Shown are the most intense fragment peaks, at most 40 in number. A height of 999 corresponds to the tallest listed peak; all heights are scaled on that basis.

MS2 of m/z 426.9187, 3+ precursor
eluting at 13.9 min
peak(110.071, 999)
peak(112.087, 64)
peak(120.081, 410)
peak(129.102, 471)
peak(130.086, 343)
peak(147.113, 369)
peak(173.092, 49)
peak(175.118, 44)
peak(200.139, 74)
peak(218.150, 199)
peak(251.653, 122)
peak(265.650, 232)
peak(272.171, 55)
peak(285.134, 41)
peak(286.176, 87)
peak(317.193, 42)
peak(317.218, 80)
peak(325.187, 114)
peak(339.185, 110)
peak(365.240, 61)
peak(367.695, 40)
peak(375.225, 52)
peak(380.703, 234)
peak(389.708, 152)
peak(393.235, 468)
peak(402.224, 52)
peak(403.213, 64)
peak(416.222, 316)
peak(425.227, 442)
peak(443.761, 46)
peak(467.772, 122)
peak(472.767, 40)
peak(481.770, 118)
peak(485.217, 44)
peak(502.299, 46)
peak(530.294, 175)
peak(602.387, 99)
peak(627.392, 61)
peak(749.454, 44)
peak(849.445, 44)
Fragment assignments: 147.113 -> y(1)+ +K; 218.150 -> y(2)+ +A; 317.218 -> y(3)+ +V; 602.387 -> y(6)+ +TAI; 749.454 -> y(7)+ +F; 443.761 -> y(8)++ +H; 393.235 -> b(3)+ +RVH; 530.294 -> b(4)+ +H; 265.650 -> b(4)++; 339.185 -> b(5)++ +F; 389.708 -> b(6)++ +T; 849.445 -> b(7)+ +A; 425.227 -> b(7)++; 481.770 -> b(8)++ +I; 129.102 -> y(1)-H2O+; 130.086 -> y(1)-NH3+; 200.139 -> y(2)-H2O+; 120.081 -> b(2)-NH3++; 380.703 -> b(6)-H2O++; 416.222 -> b(7)-H2O++; 472.767 -> b(8)-H2O++; 365.240 -> a(3)+; 502.299 -> a(4)+; 173.092 -> internal TA; 285.134 -> internal HF; 286.176 -> internal TAI; 110.071 -> imm(H); 112.087 -> imm(R-NH3)
Proposed peptide: RVHHFTAIVAK
Confidence: 99%
Chemical formula: C59H95N19O13
Calculated mass: 1277.7357 Da
Intensity explained: 88%
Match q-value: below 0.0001
Protein's organism: Aliivibrio salmonicida
Order not fixed by the main ion series: R1-H3

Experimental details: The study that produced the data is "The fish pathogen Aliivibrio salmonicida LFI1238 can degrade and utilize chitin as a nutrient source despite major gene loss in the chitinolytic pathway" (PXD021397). Biological source: Aliivibrio salmonicida LFI1238. The sample: strain: LFI1238; medium: minimal medium with 1% beta-chitin as sole carbon source; time: mid-exponential phase. Digestion enzyme: trypsin. Spectra were acquired by HCD fragmentation; the instrument was Q Exactive.